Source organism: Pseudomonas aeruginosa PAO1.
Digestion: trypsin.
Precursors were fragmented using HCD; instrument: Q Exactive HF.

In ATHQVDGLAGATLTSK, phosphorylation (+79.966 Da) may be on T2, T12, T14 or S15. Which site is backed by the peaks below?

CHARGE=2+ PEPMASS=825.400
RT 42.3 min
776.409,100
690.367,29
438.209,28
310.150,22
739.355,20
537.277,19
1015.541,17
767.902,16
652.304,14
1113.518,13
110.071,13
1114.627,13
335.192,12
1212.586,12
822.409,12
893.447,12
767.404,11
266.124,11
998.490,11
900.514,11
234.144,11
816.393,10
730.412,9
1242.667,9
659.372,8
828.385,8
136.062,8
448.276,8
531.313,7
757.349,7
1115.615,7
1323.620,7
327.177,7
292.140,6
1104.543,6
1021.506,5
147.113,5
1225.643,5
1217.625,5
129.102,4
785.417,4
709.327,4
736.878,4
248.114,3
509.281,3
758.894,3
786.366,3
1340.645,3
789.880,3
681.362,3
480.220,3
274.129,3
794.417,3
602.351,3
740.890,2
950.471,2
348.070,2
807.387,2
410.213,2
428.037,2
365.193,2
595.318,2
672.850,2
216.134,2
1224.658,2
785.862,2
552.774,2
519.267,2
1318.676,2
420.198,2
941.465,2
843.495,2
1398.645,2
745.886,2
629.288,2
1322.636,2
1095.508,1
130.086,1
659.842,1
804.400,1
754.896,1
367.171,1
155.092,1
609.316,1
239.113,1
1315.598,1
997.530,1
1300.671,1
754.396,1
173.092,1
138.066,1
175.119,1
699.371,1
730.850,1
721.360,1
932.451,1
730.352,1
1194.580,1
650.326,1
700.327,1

The modification is located at T12, i.e. ATHQVDGLAGAT(+79.97)LTSK. The ion evidence from y3 at 335.192, y4 at 448.276 and b13 at 1315.598 matches a modified T12 and not a modification on T14. Looking at y2 at 234.144, y3 at 335.192 and y4 at 448.276, the match is with T12, not with S15. Evidence: b3 at 310.150, b4 at 438.209 and y14++ at 739.355. Fits T12. Does not fit T2.

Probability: 99%
Fragment matches: immonium H (110.071), y1-H2O (129.102), y1-NH3 (130.086), y1 (147.113), b2 (173.092), y2-H2O (216.134), y2 (234.144), int. TH (239.113), int. HQ (266.124), b3-H2O (292.140), b3 (310.150), y3 (335.192), int. HQV (365.193), int. THQ (367.171), a4 (410.213), b4-H2O (420.198), b4 (438.209), y4 (448.276), int. HQVD (480.220), a5 (509.281), b5-H2O (519.267), y5-H3PO4 (531.313), b5 (537.277), b12-H3PO4++ (552.774), y6-H3PO4 (602.351), b13-H3PO4++ (609.316), y5 (629.288), b6 (652.304), y7-H3PO4 (659.372), b14-H3PO4++ (659.842), y14-H3PO4++ (690.367), y6 (700.327), b7 (709.327), y14-H2O++ (730.352), y8-H3PO4 (730.412), y14-H2O++ isotope (730.850), y14++ (739.355), y15-H3PO4++ (740.890), y7 (757.349), p-H3PO4++ (776.409), y15++ (789.880), a8 (794.417), b8-H2O (804.400), p-H2O++ (816.393), b8 (822.409), y8 (828.385), y9-H3PO4 (843.495), b9 (893.447), y10-H3PO4 (900.514), b10-H2O (932.451), y9 (941.465), b10 (950.471), y10 (998.490), y11-H3PO4 (1015.541), b11 (1021.506), y11-H2O (1095.508), b12-H3PO4 (1104.543), y11 (1113.518), y12-H2O (1194.580), y12 (1212.586), b13-H3PO4 (1217.625), y13-H3PO4 (1242.667), b13 (1315.598), b14-H3PO4 (1318.676), y13-H2O (1322.636), y13-NH3 (1323.620), y13 (1340.645), b14-H2O (1398.645)